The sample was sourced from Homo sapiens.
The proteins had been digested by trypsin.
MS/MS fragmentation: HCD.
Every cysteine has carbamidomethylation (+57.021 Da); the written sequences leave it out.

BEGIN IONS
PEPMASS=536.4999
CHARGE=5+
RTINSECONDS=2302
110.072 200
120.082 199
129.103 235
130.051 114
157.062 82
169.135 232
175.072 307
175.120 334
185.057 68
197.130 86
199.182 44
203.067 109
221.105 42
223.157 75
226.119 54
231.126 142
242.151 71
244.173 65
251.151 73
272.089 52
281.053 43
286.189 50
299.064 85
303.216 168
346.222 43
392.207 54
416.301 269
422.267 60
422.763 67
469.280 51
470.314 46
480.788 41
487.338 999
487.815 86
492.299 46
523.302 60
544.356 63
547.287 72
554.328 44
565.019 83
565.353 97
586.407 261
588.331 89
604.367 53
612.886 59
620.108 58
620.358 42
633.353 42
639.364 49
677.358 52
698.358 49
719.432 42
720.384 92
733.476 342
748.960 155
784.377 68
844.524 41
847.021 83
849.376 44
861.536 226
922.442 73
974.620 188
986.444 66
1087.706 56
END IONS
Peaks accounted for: 110.07 is immonium H, 120.08 is immonium F, 169.14 is internal PV-CO, 175.07 is a(2), 175.12 is y(1), 185.06 is b(2)-H2O, 197.13 is internal PV, 203.07 is b(2), 223.16 is internal HI-CO, 242.15 is internal LQ, 244.17 is y(4)^2, 251.15 is internal HI, 272.09 is b(3)-H2O, 286.19 is y(2)-NH3, 303.22 is y(2), 416.30 is y(3), 422.76 is y(7)-NH3^2, 469.28 is internal PVSGK, 470.31 is y(4)-NH3, 487.34 is y(4), 487.82 is y(8)^2, 492.30 is internal HILQ, 544.36 is y(9)^2, 565.02 is y(15)^3, 565.35 is y(15)^3 13C, 586.41 is y(5), 604.37 is y(10)-NH3^2, 612.89 is y(10)^2, 698.36 is b(19)^3, 733.48 is y(6), 748.96 is y(13)^2, 847.02 is y(15)^2, 849.38 is b(8), 861.54 is y(7), 922.44 is b(9)-CH4SO, 974.62 is y(8), 986.44 is b(9), 1087.71 is y(9)
Peptide candidates:
1. DSSGNKIM[+15.9949]HPVSGKHILQFVAIKR (prob. 99%)
Chemical formula: C118H196N36O33S; Explained intensity: 76%; Backbone bonds with an ion: 14 of 23; From protein: ADP-ribose pyrophosphatase, mitochondrial (NUDT9, Q9BW91); Residues: 181-204; Precursor neutral mass: 2677.463 Da